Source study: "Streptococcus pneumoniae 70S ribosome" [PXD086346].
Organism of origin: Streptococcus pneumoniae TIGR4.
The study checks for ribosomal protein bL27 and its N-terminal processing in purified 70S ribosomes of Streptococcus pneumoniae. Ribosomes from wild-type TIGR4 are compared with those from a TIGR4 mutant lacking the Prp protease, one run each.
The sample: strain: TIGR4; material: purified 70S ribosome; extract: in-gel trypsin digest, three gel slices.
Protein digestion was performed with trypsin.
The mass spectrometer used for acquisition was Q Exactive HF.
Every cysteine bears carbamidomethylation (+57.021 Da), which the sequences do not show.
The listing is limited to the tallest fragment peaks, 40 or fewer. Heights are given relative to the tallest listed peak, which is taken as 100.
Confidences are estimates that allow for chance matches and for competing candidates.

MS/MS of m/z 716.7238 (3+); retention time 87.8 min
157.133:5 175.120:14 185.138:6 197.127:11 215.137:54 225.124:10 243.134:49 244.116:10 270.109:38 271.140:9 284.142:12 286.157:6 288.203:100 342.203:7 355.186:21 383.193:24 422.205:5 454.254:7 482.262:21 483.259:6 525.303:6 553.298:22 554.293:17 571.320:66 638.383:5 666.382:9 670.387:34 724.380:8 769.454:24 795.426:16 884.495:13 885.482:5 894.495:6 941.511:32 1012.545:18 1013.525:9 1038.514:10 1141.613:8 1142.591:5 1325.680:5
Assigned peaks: y2 at 288.203, y5 at 571.320, a2 at 215.137, b2 at 243.134, int. PGD at 270.109, y6 at 670.387, y9 at 941.511, int. PGDI at 383.193, y7 at 769.454, int. PGDIVA at 553.298, int. PGDIV at 482.262, y10 at 1012.545, y5-NH3 at 554.293, y1 at 175.120, y8 at 884.495, int. VP at 197.127, b2-H2O at 225.124, b7 at 724.380, b3 at 342.203, b9 at 894.495
Match: ELVPGDIVALEAGDVVPADLR
Estimated probability: 99%
PTMs: none; Chemical formula: C95H158N24O32; Theoretical neutral mass: 2147.1474 Da; Share of listed intensity explained: 77%; Source protein: P-type Ca(2+) transporter (SP_1551, A0A0H2UQU8); Residues: 156-176; Taxon: Streptococcus pneumoniae; Residues whose order the peaks leave open: E1-L2, P4-I7, V8-A9, L10-E11, P17-D19